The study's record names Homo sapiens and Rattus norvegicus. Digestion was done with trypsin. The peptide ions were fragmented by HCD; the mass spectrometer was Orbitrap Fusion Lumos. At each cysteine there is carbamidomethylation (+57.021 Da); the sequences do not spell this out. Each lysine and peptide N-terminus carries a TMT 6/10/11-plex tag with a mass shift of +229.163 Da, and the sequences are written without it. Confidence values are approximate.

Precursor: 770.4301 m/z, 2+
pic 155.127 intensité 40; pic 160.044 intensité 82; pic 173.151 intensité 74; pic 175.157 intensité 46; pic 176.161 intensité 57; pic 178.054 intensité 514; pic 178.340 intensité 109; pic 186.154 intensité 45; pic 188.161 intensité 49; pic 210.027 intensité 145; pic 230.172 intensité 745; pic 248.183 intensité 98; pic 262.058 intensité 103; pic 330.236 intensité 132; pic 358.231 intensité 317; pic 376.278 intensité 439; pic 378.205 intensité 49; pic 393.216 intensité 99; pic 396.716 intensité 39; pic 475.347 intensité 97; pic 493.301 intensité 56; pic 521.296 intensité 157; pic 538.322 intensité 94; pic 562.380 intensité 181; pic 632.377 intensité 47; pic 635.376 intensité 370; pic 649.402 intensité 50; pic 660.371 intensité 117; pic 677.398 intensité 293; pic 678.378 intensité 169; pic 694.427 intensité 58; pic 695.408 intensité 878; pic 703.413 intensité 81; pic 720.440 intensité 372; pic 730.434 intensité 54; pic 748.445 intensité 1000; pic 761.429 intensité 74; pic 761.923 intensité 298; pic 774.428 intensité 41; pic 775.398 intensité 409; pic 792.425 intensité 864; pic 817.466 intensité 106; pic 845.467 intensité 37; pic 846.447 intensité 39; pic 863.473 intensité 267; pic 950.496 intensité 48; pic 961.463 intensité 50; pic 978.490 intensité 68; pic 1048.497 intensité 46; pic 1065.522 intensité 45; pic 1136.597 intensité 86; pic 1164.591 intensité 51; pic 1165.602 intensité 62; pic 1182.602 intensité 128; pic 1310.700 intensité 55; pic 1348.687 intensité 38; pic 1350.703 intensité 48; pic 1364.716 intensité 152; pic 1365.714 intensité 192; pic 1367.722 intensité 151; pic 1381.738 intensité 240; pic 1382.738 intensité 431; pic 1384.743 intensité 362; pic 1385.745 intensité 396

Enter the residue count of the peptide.
9 amino acid residues.

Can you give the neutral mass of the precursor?
(m/z − 1.00728) × 2 = 1538.846 Da.

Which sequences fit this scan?
QYRN(+0.98)GESVK
Chance of being right: 99%

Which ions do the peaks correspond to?
| m/z | ion |
|---|---|
| 748.445 | y5 |
| 792.425 | b4 |
| 230.172 | cleaved tag |
| 376.278 | y1 |
| 775.398 | b4-NH3 |
| 358.231 | b1 |
| 761.923 | precursor-NH3 2+ |
| 677.398 | b3 |
| 863.473 | y6 |
| 562.380 | y3 |
| 521.296 | b2 |
| 330.236 | a1 |
| 660.371 | b3-NH3 |
| 475.347 | y2 |
| 1136.597 | a8 |
| 761.429 | precursor-H2O 2+ |
| 978.490 | b6 |
| 1165.602 | y8-NH3 |
| 493.301 | a2 |
| 730.434 | y5-H2O |
| 1164.591 | b8 |
| 961.463 | b6-NH3 |
| 649.402 | a3 |
| 950.496 | a6 |
| 1048.497 | b7-NH3 |
| 1065.522 | b7 |
| 396.716 | b4 2+ |
| 846.447 | y6-NH3 |
| 845.467 | y6-H2O |